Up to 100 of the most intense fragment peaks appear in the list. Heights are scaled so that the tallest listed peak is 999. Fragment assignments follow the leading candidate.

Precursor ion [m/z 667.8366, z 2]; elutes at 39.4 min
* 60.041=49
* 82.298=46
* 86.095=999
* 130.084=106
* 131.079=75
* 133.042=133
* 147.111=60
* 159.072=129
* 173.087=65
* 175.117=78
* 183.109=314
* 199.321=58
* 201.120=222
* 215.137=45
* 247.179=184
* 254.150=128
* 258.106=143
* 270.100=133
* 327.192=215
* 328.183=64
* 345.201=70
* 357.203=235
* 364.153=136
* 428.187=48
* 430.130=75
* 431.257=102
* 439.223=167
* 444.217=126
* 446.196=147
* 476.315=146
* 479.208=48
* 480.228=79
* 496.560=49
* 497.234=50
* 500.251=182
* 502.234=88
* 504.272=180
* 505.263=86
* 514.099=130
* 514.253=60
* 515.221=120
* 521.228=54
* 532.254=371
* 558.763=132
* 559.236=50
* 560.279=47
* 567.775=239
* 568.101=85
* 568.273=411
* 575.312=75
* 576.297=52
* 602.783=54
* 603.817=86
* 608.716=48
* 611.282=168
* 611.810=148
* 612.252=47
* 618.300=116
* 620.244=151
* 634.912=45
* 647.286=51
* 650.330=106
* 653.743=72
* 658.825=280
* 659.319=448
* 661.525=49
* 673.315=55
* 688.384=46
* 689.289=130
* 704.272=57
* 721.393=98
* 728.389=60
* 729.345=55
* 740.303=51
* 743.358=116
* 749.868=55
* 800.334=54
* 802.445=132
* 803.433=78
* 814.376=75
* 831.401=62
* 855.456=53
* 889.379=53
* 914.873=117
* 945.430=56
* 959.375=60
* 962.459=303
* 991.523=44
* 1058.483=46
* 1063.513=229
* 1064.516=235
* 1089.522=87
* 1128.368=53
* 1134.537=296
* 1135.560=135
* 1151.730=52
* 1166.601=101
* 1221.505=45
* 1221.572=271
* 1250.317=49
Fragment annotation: 147.111 is y1+ +K | 504.272 is y4+ +EEV | 575.312 is y5+ +A | 688.384 is y6+ +L | 802.445 is y7+ +N | 962.459 is y8+ +C[Carbamidomethyl] | 1063.513 is y9+ +T | 532.254 is y9++ | 1134.537 is y10+ +A | 567.775 is y10++ | 1221.572 is y11+ +S | 611.282 is y11++ | 201.120 is b2+ +IS | 647.286 is b6+ | 831.401 is b8+ +LA | 130.084 is y1-NH3+ | 945.430 is y8-NH3+ | 558.763 is y10-H2O++ | 602.783 is y11-NH3++ | 254.150 is b3-H2O+ | 515.221 is b5-H2O+ | 814.376 is b8-NH3+ | 658.825 is parent-H2O++ | 659.319 is parent-NH3++ | 86.095 is immonium L/I | 133.042 is immonium C(cam) | 1064.516 is y9+ iso1
Peptide: ISATC[Carbamidomethyl]NLAEEVK (confident, 99%)
Modifications: carbamidomethylation on C5; Chemical formula: C55H95N15O21S; Precursor mass error: +2.9 ppm; Intensity explained: 44%; Cleavages seen: 9 of 11; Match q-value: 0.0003; Protein match: Outer envelope pore protein 24 (L484_021189, W9SHG8); Location: 188-199

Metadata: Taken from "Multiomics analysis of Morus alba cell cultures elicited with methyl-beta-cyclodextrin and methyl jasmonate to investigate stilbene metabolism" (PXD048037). This sample is of Morus alba origin. Experimental condition: material: suspension culture cells; extract: total protein, phenol extraction, tryptic digest. Proteins were subjected to digestion with trypsin. Instrument: 6550 iFunnel Q-TOF LC/MS; fragmentation: CID.